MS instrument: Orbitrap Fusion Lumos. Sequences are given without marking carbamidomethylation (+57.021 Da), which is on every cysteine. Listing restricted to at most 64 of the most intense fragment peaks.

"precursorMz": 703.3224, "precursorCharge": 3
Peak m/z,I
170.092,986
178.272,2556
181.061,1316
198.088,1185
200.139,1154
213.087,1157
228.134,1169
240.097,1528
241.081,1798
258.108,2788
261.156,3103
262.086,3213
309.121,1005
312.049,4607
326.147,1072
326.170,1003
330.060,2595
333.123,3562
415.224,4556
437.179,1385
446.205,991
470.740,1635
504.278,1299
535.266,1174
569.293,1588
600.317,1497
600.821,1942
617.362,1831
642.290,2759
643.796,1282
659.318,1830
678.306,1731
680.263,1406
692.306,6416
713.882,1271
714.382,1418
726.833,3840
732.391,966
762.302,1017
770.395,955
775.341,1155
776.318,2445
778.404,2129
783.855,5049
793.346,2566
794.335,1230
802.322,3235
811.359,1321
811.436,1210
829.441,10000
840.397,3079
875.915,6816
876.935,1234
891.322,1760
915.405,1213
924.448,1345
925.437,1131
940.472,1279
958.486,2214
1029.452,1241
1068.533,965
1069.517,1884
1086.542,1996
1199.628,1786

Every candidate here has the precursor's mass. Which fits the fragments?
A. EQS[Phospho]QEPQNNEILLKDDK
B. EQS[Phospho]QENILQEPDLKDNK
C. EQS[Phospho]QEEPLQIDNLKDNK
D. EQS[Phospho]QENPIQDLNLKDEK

Which one? B, EQS[Phospho]QENILQEPDLKDNK. How many b and y ions does each candidate match? 3 for A, 13 for B, 7 for C and 3 for D.

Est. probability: 99%
Identified fragments: 261.156 is y2, 504.278 is y4, 617.362 is y5, 732.391 is y6, 829.441 is y7, 415.224 is y7^2+, 958.486 is y8, 1086.542 is y9, 1199.628 is y10, 600.317 is y10^2+, 713.882 is y12^2+, 778.404 is y13^2+, 258.108 is b2, 714.382 is y6-H2O, 811.436 is y7-H2O, 940.472 is y8-H2O, 470.740 is y8-H2O^2+, 1068.533 is y9-H2O, 1069.517 is y9-NH3, 535.266 is y9-NH3^2+, 876.935 is y15-H3PO4^2+, 240.097 is b2-H2O, 241.081 is b2-NH3, 811.359 is b7-H3PO4, 891.322 is b7-H2O, 924.448 is b8-H3PO4, 915.405 is b15-H2O^2+, 200.139 is internal NI-CO, 213.087 is internal PD, 228.134 is internal NI, 326.170 is internal PDL, 569.293 is internal PDLKD, 600.821 is y10^2+ M+1, 925.437 is b8-H3PO4 M+1